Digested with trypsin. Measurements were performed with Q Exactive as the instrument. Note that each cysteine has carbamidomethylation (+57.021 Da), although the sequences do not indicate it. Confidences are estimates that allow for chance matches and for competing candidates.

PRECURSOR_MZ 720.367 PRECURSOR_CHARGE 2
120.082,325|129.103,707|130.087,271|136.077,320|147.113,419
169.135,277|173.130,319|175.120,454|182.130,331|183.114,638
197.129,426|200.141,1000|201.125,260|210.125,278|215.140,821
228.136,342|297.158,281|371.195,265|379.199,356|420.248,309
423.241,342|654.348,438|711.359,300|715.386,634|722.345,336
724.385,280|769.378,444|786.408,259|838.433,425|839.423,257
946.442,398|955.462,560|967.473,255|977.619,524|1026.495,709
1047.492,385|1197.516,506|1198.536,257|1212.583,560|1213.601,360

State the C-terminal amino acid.
Lysine, K.

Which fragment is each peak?
147.113 = y1; 420.248 = y4; 654.348 = y6; 769.378 = y7; 955.462 = y8; 1026.495 = y9; 1212.583 = y11; 228.136 = b2; 129.103 = y1-H2O; 130.087 = y1-NH3; 210.125 = b2-H2O; 297.158 = b3-H2O; 200.141 = a2; 711.359 = precursor-H2O^2+; 136.077 = Imm-Y

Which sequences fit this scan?
QVSVAWDAYTATK (99%)